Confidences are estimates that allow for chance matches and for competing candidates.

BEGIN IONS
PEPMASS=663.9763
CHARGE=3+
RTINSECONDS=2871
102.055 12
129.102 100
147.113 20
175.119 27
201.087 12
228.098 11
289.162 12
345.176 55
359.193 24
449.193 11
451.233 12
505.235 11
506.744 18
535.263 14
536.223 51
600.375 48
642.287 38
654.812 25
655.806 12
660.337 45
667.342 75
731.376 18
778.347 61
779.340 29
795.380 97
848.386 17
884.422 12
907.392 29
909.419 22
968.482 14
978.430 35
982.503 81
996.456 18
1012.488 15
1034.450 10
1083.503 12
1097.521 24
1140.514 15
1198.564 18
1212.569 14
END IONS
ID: LTVHM(+15.99)QTGQAELESC(+57.02)GGR (90%)
Elemental formula: C79H132N26O30S2
Calculated monoisotopic mass: 1988.9044 Da
Precursor mass error: +1.3 ppm
Explained intensity: 27%
Precursor neutral mass: 1988.907 Da
Order not fixed by the main ion series: L1-G8, L12-E13
Peak annotations: 102.06 is imm. E, 175.12 is y1, 289.16 is y3, 449.19 is y4, 506.74 is b9^2, 536.22 is y5, 654.81 is b12-NH3^2, 778.35 is y7, 884.42 is b8, 907.39 is y8, 978.43 is y9, 1012.49 is b9, 1212.57 is b11
Likely interfering peptide: KTDPAFPPNPDK (2+, m/z 663.84): 147.11 is y1, 345.18 is b3, 359.19 is y3, 660.34 is b6, 667.34 is y6, 968.48 is b9, 982.50 is y9, 1097.52 is y10

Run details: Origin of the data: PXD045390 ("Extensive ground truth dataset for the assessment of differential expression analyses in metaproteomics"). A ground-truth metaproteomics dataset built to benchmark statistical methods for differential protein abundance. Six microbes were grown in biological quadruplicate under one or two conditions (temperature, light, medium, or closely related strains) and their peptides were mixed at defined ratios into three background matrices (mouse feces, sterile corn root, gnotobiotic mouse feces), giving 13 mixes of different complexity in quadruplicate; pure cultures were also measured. Digested with trypsin. For these measurements the instrument was Orbitrap Exploris 480 and fragmentation was done by HCD.